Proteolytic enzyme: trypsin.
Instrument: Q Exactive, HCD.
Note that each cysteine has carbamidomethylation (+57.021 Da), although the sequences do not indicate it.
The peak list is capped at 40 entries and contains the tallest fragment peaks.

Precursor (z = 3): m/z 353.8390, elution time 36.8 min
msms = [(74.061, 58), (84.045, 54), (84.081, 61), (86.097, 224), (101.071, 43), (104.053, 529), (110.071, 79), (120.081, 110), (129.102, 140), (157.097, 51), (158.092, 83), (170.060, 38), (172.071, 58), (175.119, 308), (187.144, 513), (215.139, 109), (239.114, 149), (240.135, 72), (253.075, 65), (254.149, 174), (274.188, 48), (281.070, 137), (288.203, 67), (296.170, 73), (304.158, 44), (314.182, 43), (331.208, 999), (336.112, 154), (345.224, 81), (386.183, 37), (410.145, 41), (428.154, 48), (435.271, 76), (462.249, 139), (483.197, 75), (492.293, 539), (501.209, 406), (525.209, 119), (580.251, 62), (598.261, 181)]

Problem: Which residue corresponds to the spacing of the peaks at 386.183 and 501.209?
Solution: A gap of 115.026 fits aspartate (D), residue mass 115.027.

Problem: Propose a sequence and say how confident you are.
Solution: THFDPMGVR, secure, 99%

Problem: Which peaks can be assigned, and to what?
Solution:
* 74.061 = a1
* 104.053 = M immonium
* 110.071 = H immonium
* 120.081 = F immonium
* 129.102 = int. GV-CO
* 157.097 = int. GV
* 158.092 = y1-NH3
* 175.119 = y1
* 239.114 = b2
* 274.188 = y2
* 314.182 = y3-NH3
* 331.208 = y3
* 386.183 = b3
* 462.249 = y4
* 483.197 = b4-H2O
* 501.209 = b4
* 580.251 = b5-H2O
* 598.261 = b5

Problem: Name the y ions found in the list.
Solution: y1, y2, y3 and y4.

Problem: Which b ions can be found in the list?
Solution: b2, b3, b4 and b5.

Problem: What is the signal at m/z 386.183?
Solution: m/z 386.183 represents b3, namely the first 3 residues (THF), charge 1+.

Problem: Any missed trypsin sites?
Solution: It has none.